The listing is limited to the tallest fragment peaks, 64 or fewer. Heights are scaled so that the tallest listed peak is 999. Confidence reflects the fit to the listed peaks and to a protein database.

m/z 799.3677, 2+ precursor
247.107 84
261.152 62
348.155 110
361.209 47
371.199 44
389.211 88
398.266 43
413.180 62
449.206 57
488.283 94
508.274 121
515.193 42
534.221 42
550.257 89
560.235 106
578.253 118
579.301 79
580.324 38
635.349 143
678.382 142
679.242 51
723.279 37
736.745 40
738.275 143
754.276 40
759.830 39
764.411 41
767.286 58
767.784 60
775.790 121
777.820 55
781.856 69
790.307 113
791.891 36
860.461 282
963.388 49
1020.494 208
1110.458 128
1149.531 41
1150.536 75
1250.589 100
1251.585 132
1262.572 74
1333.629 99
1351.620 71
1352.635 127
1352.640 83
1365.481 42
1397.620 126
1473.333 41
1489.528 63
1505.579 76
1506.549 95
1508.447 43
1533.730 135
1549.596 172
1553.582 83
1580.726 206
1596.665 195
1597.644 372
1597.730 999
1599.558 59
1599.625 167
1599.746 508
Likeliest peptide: M(+15.99)VTTEC(+57.02)PQFVQNK
Probability correct: 99%
Runners-up: none found
Molecular formula: C67H108N18O23S2; Mass error: -4.2 ppm; Share of listed intensity explained: 43%; Protein: Protein S100-A8 (S100a8, P50115); Location: 37-49; Measured neutral mass: 1596.721 Da
Fragment matches:
- y2, 261.152
- y3, 389.211
- y4, 488.283
- y5, 635.349
- y7, 860.461
- y8, 1020.494
- y9, 1149.531
- y10, 1250.589
- y11, 1351.620
- b2, 247.107
- b3, 348.155
- b4, 449.206
- b5, 578.253
- b6, 738.275
- b8, 963.388
- b9, 1110.458
- y11-H2O, 1333.629
- b5-H2O, 560.235
- precursor, 1597.730
- internal EC(+57.02)PQ, 515.193
- y10 isotope, 1251.585

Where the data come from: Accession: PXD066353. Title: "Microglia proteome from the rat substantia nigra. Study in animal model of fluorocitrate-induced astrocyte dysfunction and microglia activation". Taxon: Rattus norvegicus. The sample: material: microglia sorted from substantia nigra; extract: tryptic peptides (SP3). Digest: trypsin. Mass spectrometer: timsTOF Pro 2.